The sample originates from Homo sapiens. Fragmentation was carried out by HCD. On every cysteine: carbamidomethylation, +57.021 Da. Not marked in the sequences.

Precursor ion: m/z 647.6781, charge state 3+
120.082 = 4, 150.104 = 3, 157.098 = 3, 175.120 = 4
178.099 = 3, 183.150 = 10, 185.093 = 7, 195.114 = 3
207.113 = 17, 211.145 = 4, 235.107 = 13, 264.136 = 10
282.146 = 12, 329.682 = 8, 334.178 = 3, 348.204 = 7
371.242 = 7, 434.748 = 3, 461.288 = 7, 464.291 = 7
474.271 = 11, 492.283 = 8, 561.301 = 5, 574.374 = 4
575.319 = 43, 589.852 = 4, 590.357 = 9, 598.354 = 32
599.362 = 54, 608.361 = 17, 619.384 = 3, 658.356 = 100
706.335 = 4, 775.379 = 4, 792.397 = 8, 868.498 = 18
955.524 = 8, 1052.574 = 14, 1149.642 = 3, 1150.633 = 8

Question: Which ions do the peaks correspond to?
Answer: 175.12 (y1+ +R), 474.27 (y4+ +PTT), 561.30 (y5+ +S), 658.36 (y6+ +P), 329.68 (y6++), 868.50 (y8+ +PI), 434.75 (y8++), 955.52 (y9+ +S), 1052.57 (y10+ +P), 1149.64 (y11+ +P), 575.32 (y11++), 235.11 (b2+ +SF), 334.18 (b3+ +V), 792.40 (b8+), 775.38 (b8-NH3+), 207.11 (a2+), 157.10 (int. PS-CO), 183.15 (int. LP-CO), 185.09 (int. PS), 195.11 (int. PP), 211.15 (int. LP), 264.14 (int. PPS-H2O), 282.15 (int. PPS), 492.28 (int. PPSPI), 120.08 (immonium F)

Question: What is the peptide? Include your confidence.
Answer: SFVSSNGLPPSPIPSPTTR, 99%

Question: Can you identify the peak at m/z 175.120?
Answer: The ion observed at m/z 175.120 is y1+. It represents the last residue (R), charge 1+.

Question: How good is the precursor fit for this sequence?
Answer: The error is +6.2 ppm, given a calculated m/z of 647.6741.

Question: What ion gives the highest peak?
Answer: m/z 658.356 corresponds to y6+, i.e. the last 6 residues (PSPTTR), charge 1+.

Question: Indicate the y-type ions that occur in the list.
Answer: y1, y4, y5, y6, y8, y9, y10 and y11.